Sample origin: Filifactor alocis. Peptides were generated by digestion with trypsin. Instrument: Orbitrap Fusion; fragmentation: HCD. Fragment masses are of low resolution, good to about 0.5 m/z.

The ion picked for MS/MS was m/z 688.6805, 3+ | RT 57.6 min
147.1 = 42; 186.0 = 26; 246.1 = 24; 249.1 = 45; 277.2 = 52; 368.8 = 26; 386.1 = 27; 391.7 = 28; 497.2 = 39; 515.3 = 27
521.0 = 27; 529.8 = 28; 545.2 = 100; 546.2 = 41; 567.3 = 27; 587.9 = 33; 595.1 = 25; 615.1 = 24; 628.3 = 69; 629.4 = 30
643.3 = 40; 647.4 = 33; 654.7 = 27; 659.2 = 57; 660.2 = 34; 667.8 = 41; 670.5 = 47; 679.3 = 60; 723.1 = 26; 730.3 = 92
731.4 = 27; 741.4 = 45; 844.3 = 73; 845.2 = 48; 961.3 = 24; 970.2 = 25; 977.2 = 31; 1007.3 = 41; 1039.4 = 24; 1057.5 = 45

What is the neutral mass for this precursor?
First m/z − 1.00728, then × 3: 2063.020 Da.

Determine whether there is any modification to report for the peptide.
None.

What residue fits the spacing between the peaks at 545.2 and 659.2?
The interval measures 114.0 and matches asparagine (N), residue mass 114.0.

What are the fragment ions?
y1 +K	147.1
y2 +V	246.1
y5 +PDS	545.2
y6 +N	659.2
y7 +A	730.3
y8 +N	844.3
y9 +Y	1007.3
b5	515.3
b6 +I	628.3
b7 +I	741.4
b10 +NDS	1057.5
b10++	529.8
b12++ +YN	667.8
b5-H2O	497.2
b10-H2O	1039.4
a4	386.1
y5 13C	546.2
b6 13C	629.4
y7 13C	731.4
y8 13C	845.2

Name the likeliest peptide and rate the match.
KDGITIINDSYNANPDSVK - 0.99

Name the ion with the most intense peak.
m/z 545.2 is assigned as y5, that is, the last 5 residues (PDSVK), charge 1+.

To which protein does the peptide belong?
UDP-N-acetylmuramoyl-tripeptide--D-alanyl-D-alanine ligase (murF, D6GRU8), residues 323 to 341.